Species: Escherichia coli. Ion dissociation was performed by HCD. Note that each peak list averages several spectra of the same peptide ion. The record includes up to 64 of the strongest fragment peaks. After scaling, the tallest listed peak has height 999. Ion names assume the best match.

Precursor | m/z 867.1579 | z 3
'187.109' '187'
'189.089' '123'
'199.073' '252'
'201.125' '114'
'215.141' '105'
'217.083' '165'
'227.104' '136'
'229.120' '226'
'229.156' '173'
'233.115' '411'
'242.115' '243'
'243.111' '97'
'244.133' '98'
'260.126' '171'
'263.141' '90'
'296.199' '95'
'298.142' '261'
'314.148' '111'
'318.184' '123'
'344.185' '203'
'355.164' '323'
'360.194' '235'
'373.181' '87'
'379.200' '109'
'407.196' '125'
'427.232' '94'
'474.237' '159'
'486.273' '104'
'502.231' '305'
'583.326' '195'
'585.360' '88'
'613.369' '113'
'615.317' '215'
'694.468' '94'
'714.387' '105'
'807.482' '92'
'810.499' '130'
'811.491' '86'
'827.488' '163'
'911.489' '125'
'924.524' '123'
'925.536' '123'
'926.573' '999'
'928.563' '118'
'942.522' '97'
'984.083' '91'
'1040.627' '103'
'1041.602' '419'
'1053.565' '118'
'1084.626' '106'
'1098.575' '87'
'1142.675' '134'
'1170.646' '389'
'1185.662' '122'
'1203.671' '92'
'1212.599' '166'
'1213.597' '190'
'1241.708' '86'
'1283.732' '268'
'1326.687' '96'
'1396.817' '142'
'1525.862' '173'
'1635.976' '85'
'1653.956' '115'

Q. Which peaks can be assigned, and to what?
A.
ion	m/z
y_2 +DV	233.12
y_8	926.57
y_9 +D	1041.60
y_10 +E	1170.65
y_11 +L	1283.73
y_12 +L	1396.82
y_13 +E	1525.86
y_14 +K	1653.96
y_14++	827.49
y_17++ +VTI	984.08
y_18++ +L	1040.63
y_20++ +GF	1142.68
b_2 +ES	217.08
b_11	1203.67
b_22++	1241.71
y_16-H2O++	925.54
b_2-H2O	199.07
b_3-H2O	298.14
b_4-H2O	355.16
b_5-H2O	502.23
b_6-H2O	615.32
b_7-H2O	714.39
b_11-H2O	1185.66
a_2	189.09
int. SV	187.11
int. VT	201.13
int. TI	215.14
int. LD	229.12
int. SVG	244.13
int. GFL	318.18
int. PTRLLL	694.47

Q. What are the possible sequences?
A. {"ESVGFLVTIKELLEDPTRLLLDV": 0.99}